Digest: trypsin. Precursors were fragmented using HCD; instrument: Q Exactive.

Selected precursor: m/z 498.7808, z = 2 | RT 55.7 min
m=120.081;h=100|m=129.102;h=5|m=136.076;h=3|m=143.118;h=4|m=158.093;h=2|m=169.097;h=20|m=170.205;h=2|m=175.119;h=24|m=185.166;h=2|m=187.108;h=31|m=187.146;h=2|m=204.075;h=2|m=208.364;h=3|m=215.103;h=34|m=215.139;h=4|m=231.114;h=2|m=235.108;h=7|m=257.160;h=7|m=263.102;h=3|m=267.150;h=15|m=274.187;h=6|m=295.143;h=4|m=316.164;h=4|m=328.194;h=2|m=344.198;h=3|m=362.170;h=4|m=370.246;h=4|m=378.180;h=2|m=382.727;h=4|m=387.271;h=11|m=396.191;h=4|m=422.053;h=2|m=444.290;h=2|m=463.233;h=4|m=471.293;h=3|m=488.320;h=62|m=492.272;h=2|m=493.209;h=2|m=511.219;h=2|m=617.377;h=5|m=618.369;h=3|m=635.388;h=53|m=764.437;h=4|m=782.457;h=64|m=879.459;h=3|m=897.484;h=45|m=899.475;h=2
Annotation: 120.081: immonium F, 158.093: y1-NH3, 175.119: y1, 187.108: a2, 187.146: TL-CO internal, 215.103: b2, 215.139: TL internal, 235.108: DF-CO internal, 257.160: y2-NH3, 263.102: DF internal, 267.150: FF-CO internal, 274.187: y2, 295.143: FF internal, 362.170: b3, 370.246: y3-NH3, 378.180: FFT-H2O internal, 382.727: y6-H2O^2, 387.271: y3, 396.191: FFT internal, 471.293: y4-NH3, 488.320: y4, 511.219: DFFT internal, 617.377: y5-H2O, 635.388: y5, 782.457: y6, 897.484: y7
Matches:
1) VDFFTLVR [very strong]
PTMs: none | Chemical formula: C48H73N11O12 | Theoretical neutral mass: 995.5440 Da | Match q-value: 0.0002 | Order not fixed by the main ion series: none